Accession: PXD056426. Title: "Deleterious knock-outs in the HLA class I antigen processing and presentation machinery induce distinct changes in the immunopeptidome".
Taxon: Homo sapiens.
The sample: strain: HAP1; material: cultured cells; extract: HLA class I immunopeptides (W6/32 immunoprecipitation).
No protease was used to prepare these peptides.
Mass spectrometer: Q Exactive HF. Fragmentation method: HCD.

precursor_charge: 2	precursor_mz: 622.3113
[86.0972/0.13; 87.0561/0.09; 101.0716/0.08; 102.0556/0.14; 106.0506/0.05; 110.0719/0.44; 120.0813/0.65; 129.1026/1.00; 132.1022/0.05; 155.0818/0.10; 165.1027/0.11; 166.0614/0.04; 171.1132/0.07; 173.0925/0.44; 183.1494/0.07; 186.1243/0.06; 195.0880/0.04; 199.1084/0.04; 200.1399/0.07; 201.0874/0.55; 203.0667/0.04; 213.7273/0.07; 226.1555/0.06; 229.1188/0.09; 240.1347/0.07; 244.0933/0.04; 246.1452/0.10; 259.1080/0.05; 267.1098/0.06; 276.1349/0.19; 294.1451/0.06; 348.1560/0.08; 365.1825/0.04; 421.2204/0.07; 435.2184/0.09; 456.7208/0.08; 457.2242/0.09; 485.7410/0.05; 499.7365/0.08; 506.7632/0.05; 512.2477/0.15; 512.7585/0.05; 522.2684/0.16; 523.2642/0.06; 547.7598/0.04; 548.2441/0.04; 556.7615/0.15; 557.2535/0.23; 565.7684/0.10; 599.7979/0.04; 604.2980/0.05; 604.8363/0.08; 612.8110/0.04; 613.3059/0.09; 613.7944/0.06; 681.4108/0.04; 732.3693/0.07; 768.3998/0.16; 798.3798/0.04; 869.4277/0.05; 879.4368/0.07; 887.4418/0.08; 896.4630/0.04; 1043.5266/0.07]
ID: AEFQKQHENL [very strong, 99%]
Modified residues: none
Molecular formula: C54H82N16O18
Theoretical neutral mass: 1242.5993 Da
Matched intensity: 60%
Bonds covered: 7 of 9
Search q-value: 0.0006
Source protein: Histone deacetylase 9 (HDAC9, Q9UKV0)
Protein positions: 66-75
Protein's organism: Homo sapiens
Neutral mass: 1242.608 Da
Fragment ions:
[86.0972/0.13 <immonium L/I>; 87.0561/0.09 <immonium N>; 101.0716/0.08 <immonium Q>; 102.0556/0.14 <immonium E>; 106.0506/0.05 <unassigned>; 110.0719/0.44 <immonium H>; 120.0813/0.65 <immonium F>; 129.1026/1.00 <unassigned>; 132.1022/0.05 <y1>; 155.0818/0.10 <unassigned>; 165.1027/0.11 <unassigned>; 166.0614/0.04 <unassigned>; 171.1132/0.07 <unassigned>; 173.0925/0.44 <a2>; 183.1494/0.07 <unassigned>; 186.1243/0.06 <unassigned>; 195.0880/0.04 <unassigned>; 199.1084/0.04 <unassigned>; 200.1399/0.07 <unassigned>; 201.0874/0.55 <b2>; 203.0667/0.04 <unassigned>; 213.7273/0.07 <unassigned>; 226.1555/0.06 <unassigned>; 229.1188/0.09 <y2-NH3>; 240.1347/0.07 <unassigned>; 244.0933/0.04 <internal EN>; 246.1452/0.10 <y2>; 259.1080/0.05 <unassigned>; 267.1098/0.06 <internal HE>; 276.1349/0.19 <internal FQ>; 294.1451/0.06 <b5-NH3++>; 348.1560/0.08 <b3>; 365.1825/0.04 <unassigned>; 421.2204/0.07 <unassigned>; 435.2184/0.09 <b7++>; 456.7208/0.08 <unassigned>; 457.2242/0.09 <unassigned>; 485.7410/0.05 <unassigned>; 499.7365/0.08 <b8++>; 506.7632/0.05 <unassigned>; 512.2477/0.15 <y4>; 512.7585/0.05 <unassigned>; 522.2684/0.16 <y8++>; 523.2642/0.06 <internal KQHE>; 547.7598/0.04 <b9-H2O++>; 548.2441/0.04 <b9-NH3++>; 556.7615/0.15 <b9++>; 557.2535/0.23 <unassigned>; 565.7684/0.10 <unassigned>; 599.7979/0.04 <unassigned>; 604.2980/0.05 <unassigned>; 604.8363/0.08 <unassigned>; 612.8110/0.04 <unassigned>; 613.3059/0.09 <precursor-H2O++>; 613.7944/0.06 <precursor-NH3++>; 681.4108/0.04 <unassigned>; 732.3693/0.07 <b6>; 768.3998/0.16 <y6>; 798.3798/0.04 <unassigned>; 869.4277/0.05 <b7>; 879.4368/0.07 <y7-NH3>; 887.4418/0.08 <unassigned>; 896.4630/0.04 <y7>; 1043.5266/0.07 <y8>]